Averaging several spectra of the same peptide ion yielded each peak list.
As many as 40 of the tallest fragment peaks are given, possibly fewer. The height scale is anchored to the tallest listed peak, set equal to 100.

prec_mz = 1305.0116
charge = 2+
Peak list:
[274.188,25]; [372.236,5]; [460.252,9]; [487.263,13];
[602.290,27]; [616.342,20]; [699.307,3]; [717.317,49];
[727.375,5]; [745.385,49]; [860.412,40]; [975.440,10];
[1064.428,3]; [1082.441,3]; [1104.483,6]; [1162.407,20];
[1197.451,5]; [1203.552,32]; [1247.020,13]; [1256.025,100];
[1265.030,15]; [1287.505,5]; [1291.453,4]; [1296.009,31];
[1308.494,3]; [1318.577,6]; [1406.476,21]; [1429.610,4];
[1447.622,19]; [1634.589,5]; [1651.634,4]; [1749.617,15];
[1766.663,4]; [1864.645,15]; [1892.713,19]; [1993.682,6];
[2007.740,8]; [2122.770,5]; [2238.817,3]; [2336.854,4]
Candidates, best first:
1) SKRDDDS[Phospho]YDEDVEDDEGVGEVR [more likely than not]
2) SKRDDDSY[Phospho]DEDVEDDEGVGEVR [less likely]
The doubt is over which residue is modified.
Taxon: Escherichia coli
Fragment assignments (first sequence): y2 (274.188); b3 (372.236); y4 (460.252); b4 (487.263); b5 (602.290); y6 (616.342); b6-H2O (699.307); b6 (717.317); y7-H2O (727.375); y7 (745.385); y8 (860.412); y9 (975.440); b9-H3PO4 (1064.428); y10 (1104.483); b9 (1162.407); y20++ (1197.451); y11 (1203.552); precursor-H3PO4++ (1256.025); b10 (1291.453); precursor-H2O++ (1296.009); b11-H3PO4 (1308.494); y12 (1318.577); b11 (1406.476); y13-H2O (1429.610); y13 (1447.622); b13 (1634.589); b14-H3PO4 (1651.634); b14 (1749.617); b15-H3PO4 (1766.663); b15 (1864.645); y16 (1892.713); b16 (1993.682); y17 (2007.740); y18 (2122.770)

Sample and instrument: The material is from Escherichia coli. The data were collected using HCD fragmentation.